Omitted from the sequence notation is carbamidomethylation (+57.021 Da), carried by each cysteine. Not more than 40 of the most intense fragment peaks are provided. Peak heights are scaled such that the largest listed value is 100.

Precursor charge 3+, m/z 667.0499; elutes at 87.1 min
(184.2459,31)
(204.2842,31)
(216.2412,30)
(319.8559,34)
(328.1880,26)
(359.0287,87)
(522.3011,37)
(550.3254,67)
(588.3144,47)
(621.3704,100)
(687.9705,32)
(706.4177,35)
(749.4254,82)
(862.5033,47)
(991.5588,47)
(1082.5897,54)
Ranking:
1. VAFGNVPPLLEIQVSFLR [highly likely]
Modified residues: none | Chemical formula: C95H151N23O24 | Mass error: -1.2 ppm | Share of listed intensity explained: 59% | Backbone bonds with an ion: 6 of 17 | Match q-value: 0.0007 | Protein match: FAD/NAD(P)-binding domain-containing protein (ASPBRDRAFT_136090, A0A1L9U6X5) | Position in protein: 431-448
Assigned peaks: [(522.30, "y4+"), (550.33, "PPLLE internal"), (588.31, "b6+"), (621.37, "y5+"), (706.42, "y12++"), (749.43, "y6+"), (862.50, "y7+"), (991.56, "y8+")]

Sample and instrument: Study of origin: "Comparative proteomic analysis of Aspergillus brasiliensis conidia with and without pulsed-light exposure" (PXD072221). The specimen is from Aspergillus brasiliensis CBS 101740. The sample: strain: CBS 101740; material: conidia; treatment: pulsed light; dose: 1.24 J/cm2. Protease: trypsin. Recorded on Q Exactive HF.